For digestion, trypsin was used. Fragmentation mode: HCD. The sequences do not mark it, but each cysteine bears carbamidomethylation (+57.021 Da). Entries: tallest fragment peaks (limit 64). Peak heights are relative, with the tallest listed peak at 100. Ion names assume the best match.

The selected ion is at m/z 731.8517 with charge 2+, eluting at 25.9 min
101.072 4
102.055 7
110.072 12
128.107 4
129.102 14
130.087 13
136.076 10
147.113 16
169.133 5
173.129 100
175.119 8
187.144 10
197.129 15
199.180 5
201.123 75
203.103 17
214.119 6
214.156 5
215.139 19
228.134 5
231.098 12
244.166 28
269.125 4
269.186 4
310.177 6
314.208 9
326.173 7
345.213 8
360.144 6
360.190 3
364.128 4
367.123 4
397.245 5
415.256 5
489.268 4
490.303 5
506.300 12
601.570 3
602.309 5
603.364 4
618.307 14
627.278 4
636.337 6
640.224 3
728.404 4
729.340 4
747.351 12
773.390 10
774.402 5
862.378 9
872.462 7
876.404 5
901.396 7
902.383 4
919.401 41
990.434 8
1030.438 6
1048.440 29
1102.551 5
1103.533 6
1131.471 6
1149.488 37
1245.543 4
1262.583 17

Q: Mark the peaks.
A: {"147.113": "y1", "244.166": "y2", "345.213": "y3", "618.307": "y6", "747.351": "y7", "862.378": "y8", "919.401": "y9", "1048.440": "y10", "1149.488": "y11", "1262.583": "y12", "201.123": "b2", "314.208": "b3", "415.256": "b4", "129.102": "y1-H2O", "130.087": "y1-NH3", "729.340": "y7-H2O", "901.396": "y9-H2O", "902.383": "y9-NH3", "1030.438": "y10-H2O", "1131.471": "y11-H2O", "1245.543": "y12-NH3", "397.245": "b4-H2O", "173.129": "a2", "187.144": "int LT-CO", "197.129": "int LT-H2O", "203.103": "int TE-CO", "215.139": "int LT", "231.098": "int TE", "102.055": "immonium E"}

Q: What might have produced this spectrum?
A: SILTEGDEGSETPK
Est. probability: 99%